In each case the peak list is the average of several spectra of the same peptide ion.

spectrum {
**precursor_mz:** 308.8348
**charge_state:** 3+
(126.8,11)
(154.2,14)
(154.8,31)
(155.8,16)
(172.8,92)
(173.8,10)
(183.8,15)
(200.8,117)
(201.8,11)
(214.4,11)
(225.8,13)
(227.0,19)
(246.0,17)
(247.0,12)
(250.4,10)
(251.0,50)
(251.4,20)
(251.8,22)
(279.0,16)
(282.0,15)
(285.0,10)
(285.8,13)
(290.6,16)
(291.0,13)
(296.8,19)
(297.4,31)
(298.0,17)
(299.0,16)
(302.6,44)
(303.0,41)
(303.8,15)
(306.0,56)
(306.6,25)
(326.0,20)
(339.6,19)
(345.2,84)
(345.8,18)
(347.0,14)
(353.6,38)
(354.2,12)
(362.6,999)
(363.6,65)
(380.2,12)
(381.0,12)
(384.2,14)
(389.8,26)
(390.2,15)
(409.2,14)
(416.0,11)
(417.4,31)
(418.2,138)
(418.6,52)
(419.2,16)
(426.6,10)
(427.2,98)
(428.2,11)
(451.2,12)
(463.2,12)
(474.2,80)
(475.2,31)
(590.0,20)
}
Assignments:
y6^2: 362.6
y7-18^2: 418.2
b2: 200.8
y7^2: 427.2
y3: 345.2
y4: 474.2
parent-18^3: 303.0
y4 iso1: 475.2
Putative peptide: AELHEVAR
Confidence: 99%
Chemical formula: C39H65N13O13
Calculated monoisotopic mass: 923.4825 Da
Explained intensity: 58%
Order not fixed by the main ion series: L3-H4, V6-R8

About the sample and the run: In terms of species, the sample is from Danio rerio. Method used for fragmentation: CID. Fragment m/z values are accurate only to about 0.5.